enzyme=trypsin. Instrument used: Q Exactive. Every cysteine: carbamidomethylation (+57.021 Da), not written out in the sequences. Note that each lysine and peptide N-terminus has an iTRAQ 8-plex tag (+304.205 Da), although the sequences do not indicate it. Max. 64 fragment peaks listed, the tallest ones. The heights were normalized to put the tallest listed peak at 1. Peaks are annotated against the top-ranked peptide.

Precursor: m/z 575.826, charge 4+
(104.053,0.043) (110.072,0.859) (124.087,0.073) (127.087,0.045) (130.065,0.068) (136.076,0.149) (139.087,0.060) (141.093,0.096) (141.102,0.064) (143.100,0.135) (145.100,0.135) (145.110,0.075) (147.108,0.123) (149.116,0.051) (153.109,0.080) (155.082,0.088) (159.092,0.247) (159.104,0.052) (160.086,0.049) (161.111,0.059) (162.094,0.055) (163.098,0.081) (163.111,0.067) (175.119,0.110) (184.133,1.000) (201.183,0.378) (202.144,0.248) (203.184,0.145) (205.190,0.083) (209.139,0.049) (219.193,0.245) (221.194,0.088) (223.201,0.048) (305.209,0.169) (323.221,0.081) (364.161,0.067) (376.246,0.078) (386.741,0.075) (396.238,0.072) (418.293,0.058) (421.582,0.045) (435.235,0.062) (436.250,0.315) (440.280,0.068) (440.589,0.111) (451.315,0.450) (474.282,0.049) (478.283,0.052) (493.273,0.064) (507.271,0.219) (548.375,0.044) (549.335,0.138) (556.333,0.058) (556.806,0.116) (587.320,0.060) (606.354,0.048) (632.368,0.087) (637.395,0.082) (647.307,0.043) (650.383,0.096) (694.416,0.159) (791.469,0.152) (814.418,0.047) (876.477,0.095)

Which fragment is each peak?
y1 +K (451.315), y2 +W (637.395), y3 +G (694.416), y4 +P (791.469), y4++ (396.238), b1 +M (436.250), b2 +L (549.335), b3 +T (650.383), b5 +PE (876.477), b6++ +H (507.271), b7++ +V (556.806), b3-H2O (632.368), PEH internal (364.161), Imm-M (104.053), Imm-H (110.072), Imm-W (159.092), whole tag (305.209)

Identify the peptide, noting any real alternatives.
MLTPEHVFIHPGWK [firm]